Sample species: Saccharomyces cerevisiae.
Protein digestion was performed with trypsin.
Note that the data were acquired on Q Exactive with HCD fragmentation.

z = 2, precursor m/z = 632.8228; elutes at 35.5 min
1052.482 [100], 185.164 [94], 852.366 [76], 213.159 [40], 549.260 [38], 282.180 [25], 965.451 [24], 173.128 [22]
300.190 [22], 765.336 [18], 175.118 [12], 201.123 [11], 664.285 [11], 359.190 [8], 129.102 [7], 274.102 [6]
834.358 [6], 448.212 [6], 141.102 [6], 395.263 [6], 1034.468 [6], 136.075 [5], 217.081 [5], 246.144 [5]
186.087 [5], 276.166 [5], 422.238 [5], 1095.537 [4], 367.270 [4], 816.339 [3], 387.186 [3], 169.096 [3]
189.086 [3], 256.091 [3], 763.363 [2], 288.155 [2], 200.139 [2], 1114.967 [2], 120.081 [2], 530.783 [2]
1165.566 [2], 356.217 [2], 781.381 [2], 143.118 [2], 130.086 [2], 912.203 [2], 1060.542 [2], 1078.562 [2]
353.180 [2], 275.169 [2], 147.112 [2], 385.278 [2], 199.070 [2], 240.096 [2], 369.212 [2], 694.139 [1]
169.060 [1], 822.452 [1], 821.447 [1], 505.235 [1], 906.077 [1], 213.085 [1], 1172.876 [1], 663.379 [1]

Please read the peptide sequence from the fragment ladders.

Precursor at m/z 632.8228 and 2+, hence neutral mass 1263.631 Da.

y series | from C-terminus | start H2O + H+ (19.018):
y1 175.118: +156.100 = R
y 448.212: +273.094 = possibly S + W
y 549.260: +101.048 = T
y 664.285: +115.025 = D
y 765.336: +101.051 = T
y 852.366: +87.030 = S
y 965.451: +113.085 = L/I
y 1052.482: +87.031 = S
y 1165.566: +113.084 = L/I
Mass difference, last y ion to MH+: 99.07 = V

b ladder, starting at 1.007 for a proton, read from the N-terminus:
b2 213.159: +212.152 = possibly L/I + V
b3 300.190: +87.031 = S

From these steps alone: VLSLSTDT{273.094}R. I and L are not distinguished.

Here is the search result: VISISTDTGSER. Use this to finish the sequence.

- GSE: calculated 273.096, observed 273.094
Whole peptide: calculated 1263.631 Da, measured 1263.631.

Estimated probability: 99%
Interpreted peaks: 173.128 int IS-CO, 175.118 y1, 185.164 a2, 189.086 int ST, 199.070 int TD-H2O, 201.123 int IS, 213.159 b2, 217.081 int TD, 256.091 int DTG-H2O, 274.102 int DTG, 282.180 b3-H2O, 288.155 int SIS, 300.190 b3, 395.263 b4-H2O, 448.212 y4, 549.260 y5, 664.285 y6, 765.336 y7, 834.358 y8-H2O, 852.366 y8, 965.451 y9, 1034.468 y10-H2O, 1052.482 y10, 1165.566 y11